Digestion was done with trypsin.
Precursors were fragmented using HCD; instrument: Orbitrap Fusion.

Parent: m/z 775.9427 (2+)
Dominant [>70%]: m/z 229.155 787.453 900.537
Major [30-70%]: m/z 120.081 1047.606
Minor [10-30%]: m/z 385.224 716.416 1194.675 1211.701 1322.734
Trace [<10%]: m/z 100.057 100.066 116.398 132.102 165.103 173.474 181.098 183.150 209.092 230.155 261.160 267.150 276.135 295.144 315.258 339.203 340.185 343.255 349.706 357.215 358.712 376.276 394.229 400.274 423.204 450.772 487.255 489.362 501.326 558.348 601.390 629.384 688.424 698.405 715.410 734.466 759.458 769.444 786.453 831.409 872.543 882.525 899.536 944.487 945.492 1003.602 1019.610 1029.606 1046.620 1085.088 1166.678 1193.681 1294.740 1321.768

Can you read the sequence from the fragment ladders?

The precursor appears at m/z 775.9427 with charge 2+; its neutral mass is 1549.871 Da.

We read the y series from the C-terminus, starting from water plus a proton (19.018):
y1 132.102: +113.084 = L/I
y2 229.155: +97.053 = P
y3 357.215: +128.060 = Q
MH+ exceeds the last y ion by 1193.66, corresponding to a stretch of undetermined residues

b series, read from the N-terminus, starting from a proton (1.007):
b1 343.255: +342.248 = L/I with the terminal +229.16
b2 400.274: +57.019 = G
b3 501.326: +101.052 = T
b4 558.348: +57.022 = G
b5 629.384: +71.036 = A
b6 716.416: +87.032 = S
b7 787.453: +71.037 = A
b8 900.537: +113.084 = L/I
b9 1047.606: +147.069 = F
b10 1194.675: +147.069 = F
b11 1322.734: +128.059 = Q
Whole peptide (MH+, less water) minus the last b ion: 210.13 = possibly L/I + P

Peptide matched to the spectrum: (+229.16)-LGTGASALFFQPL, computed mass 1549.871 Da. Note that the steps do not separate L from I.

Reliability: very high
Fragment ions:
132.102: y1+
229.155: y2+
357.215: y3+
343.255: b1+
400.274: b2+
501.326: b3+
558.348: b4+
629.384: b5+
716.416: b6+
787.453: b7+
900.537: b8+
1047.606: b9+
1194.675: b10+
1322.734: b11+
339.203: y3-H2O+
340.185: y3-NH3+
487.255: y4-NH3+
698.405: b6-H2O+
769.444: b7-H2O+
882.525: b8-H2O+
315.258: a1+
601.390: a5+
688.424: a6+
759.458: a7+
872.543: a8+
1019.610: a9+
1166.678: a10+
1294.740: a11+
261.160: int. LF
267.150: int. FF-CO
276.135: int. FQ
295.144: int. FF
423.204: int. FFQ
120.081: Imm-F